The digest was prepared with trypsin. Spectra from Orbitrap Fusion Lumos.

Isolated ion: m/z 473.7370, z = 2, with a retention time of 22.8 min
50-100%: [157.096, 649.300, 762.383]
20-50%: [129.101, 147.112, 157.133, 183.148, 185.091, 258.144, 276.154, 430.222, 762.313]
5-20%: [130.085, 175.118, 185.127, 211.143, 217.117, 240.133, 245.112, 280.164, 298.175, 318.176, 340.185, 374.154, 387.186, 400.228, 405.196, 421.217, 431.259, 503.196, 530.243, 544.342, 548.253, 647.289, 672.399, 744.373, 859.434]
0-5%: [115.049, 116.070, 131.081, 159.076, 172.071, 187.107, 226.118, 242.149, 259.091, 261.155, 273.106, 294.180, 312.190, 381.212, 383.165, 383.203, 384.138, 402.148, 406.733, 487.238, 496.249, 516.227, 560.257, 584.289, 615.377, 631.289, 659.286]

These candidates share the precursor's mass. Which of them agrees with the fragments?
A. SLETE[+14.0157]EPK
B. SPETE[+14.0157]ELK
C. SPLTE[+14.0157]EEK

(C)
In terms of matched b and y ions, the counts are 3 for A, 5 for B and 10 for C.

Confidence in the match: good, 90%
Peak annotations:
m/z 129.101: y(1)-18
m/z 130.085: y(1)-17
m/z 147.112: y(1)
m/z 157.096: a(2)
m/z 183.148: int PL-28
m/z 185.091: b(2)
m/z 211.143: int PL
m/z 217.117: int TE[+14.0157]-28
m/z 245.112: int TE[+14.0157]
m/z 258.144: y(2)-18
m/z 259.091: int EE
m/z 273.106: int E[+14.0157]E
m/z 276.154: y(2)
m/z 280.164: b(3)-18
m/z 294.180: int PLT-18
m/z 298.175: b(3)
m/z 312.190: int PLT
m/z 374.154: int TE[+14.0157]E
m/z 381.212: b(4)-18
m/z 384.138: int E[+14.0157]EE-18
m/z 387.186: y(3)-18
m/z 402.148: int E[+14.0157]EE
m/z 405.196: y(3)
m/z 421.217: y(7)-18(2+)
m/z 430.222: y(7)(2+)
m/z 487.238: int LTE[+14.0157]E
m/z 503.196: int TE[+14.0157]EE
m/z 530.243: y(4)-18
m/z 548.253: y(4)
m/z 584.289: int PLTE[+14.0157]E
m/z 631.289: y(5)-18
m/z 649.300: y(5)
m/z 744.373: y(6)-18
m/z 762.383: y(6)
m/z 859.434: y(7)